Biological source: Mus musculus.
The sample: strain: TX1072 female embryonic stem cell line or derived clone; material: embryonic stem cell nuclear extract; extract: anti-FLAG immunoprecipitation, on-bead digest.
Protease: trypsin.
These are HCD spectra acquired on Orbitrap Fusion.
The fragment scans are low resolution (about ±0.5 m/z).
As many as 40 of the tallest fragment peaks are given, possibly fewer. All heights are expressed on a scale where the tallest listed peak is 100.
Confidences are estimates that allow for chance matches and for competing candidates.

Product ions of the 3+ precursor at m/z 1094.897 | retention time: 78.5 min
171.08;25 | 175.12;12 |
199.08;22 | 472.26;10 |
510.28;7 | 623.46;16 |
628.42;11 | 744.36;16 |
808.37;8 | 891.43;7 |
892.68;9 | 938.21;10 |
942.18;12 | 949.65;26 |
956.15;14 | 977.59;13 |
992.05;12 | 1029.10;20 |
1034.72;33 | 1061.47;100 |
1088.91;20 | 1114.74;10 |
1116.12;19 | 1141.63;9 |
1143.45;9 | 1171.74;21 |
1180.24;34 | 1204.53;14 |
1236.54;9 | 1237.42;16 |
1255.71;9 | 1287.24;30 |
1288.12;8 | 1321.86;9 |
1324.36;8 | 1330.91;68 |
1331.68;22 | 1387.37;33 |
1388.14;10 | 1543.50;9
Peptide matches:
- TPPTLLSTLQYPRPSSGTLASASPDWAGPGTR - 90%
Modifications: none | Elemental formula: C145H228N40O47 | Calculated mass: 3281.6681 Da | Share of listed intensity explained: 69% | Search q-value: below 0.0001 | From protein: Disabled homolog 2-interacting protein (Dab2ip, Q3UHC7) | Organism: Mus musculus | Order taken from the database: P3-L5, P12-T18, L19-S21, A22-D25, W26-T31
Marked peaks: a2 at 171.08, y1 at 175.12, b2 at 199.08, b5 at 510.28, b6 at 623.46, y7 at 744.36, b18++ at 949.65, y30+++ at 1029.10, y21++ at 1034.72, y31+++ at 1061.47, p-H2O+++ at 1088.91, y11 at 1114.74, y22++ at 1116.12, y23++ at 1180.24, y24++ at 1236.54, y13-NH3 at 1255.71, y25++ at 1287.24, y26-H2O++ at 1321.86, y26++ at 1330.91, y27++ at 1387.37